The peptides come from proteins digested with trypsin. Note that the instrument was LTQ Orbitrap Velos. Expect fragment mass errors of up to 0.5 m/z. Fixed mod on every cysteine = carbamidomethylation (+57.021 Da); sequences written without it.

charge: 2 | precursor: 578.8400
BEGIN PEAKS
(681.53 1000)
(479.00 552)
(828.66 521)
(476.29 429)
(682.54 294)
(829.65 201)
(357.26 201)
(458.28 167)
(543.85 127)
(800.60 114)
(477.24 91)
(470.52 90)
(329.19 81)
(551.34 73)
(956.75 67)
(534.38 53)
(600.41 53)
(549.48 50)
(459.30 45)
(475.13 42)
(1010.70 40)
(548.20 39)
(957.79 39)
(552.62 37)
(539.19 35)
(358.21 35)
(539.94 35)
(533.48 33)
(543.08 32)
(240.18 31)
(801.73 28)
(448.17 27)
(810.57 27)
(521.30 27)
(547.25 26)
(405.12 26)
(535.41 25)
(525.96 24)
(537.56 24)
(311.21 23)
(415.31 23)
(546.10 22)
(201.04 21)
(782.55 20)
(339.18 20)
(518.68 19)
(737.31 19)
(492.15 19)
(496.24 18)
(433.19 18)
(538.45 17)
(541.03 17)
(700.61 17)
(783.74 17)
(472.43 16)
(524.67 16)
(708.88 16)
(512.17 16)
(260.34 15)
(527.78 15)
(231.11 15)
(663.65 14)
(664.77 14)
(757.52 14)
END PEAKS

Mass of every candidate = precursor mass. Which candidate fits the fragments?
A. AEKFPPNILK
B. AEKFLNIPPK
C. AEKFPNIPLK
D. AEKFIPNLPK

C, namely AEKFPNIPLK. b and y ions matched: 10 for A, 9 for B, 13 for C and 11 for D.

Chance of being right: 99%
Assignments: 201.04 b(2) | 311.21 b(3)-H2O | 329.19 b(3) | 357.26 y(3) | 358.21 y(3) M+1 | 458.28 b(4)-H2O | 470.52 y(4) | 476.29 b(4) | 477.24 b(4) M+1 | 479.00 y(8)²⁺ | 681.53 y(6) | 682.54 y(6) M+1 | 800.60 b(7) | 801.73 b(7) M+1 | 810.57 y(7)-H2O | 828.66 y(7) | 829.65 y(7) M+1 | 956.75 y(8) | 957.79 y(8) M+1 | 1010.70 b(9)